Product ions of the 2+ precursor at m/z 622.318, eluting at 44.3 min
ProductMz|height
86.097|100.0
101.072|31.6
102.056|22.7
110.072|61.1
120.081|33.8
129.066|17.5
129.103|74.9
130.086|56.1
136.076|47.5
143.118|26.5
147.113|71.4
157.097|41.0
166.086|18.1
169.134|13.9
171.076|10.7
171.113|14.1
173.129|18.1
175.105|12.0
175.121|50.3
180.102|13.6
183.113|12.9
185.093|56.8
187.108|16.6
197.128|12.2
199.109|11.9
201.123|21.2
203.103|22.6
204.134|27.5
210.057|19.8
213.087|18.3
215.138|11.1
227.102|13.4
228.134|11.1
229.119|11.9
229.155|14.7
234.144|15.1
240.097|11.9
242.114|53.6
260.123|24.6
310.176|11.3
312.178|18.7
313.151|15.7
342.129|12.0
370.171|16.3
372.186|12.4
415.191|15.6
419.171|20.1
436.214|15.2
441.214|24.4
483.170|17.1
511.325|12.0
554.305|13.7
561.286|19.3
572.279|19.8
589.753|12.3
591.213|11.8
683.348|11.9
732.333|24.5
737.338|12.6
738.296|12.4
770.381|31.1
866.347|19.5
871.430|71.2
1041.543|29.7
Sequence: TTGITSEIEHR [almost certain, 99%]
Modifications: none
Molecular formula: C51H86N16O20
Theoretical neutral mass: 1242.6204 Da
Bonds covered: 9 of 10
Species: Caenorhabditis elegans
Order taken from the database: none
Fragment annotation: 175.121 -> y1; 312.178 -> y2; 441.214 -> y3; 554.305 -> y4; 683.348 -> y5; 770.381 -> y6; 871.430 -> y7; 436.214 -> y7(2+); 1041.543 -> y9; 203.103 -> b2; 260.123 -> b3; 561.286 -> b6; 185.093 -> b2-18; 242.114 -> b3-18; 175.105 -> a2; 86.097 -> immonium L/I; 102.056 -> immonium E; 110.072 -> immonium H

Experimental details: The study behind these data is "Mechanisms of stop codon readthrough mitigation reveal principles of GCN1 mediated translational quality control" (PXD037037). The study covers Caenorhabditis elegans and Homo sapiens. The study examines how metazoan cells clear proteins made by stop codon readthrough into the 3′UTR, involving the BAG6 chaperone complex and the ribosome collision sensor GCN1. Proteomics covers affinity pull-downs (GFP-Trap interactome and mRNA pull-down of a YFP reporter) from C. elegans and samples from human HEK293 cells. Protease for the digest: trypsin. MS/MS on Q Exactive HF, fragmentation by HCD.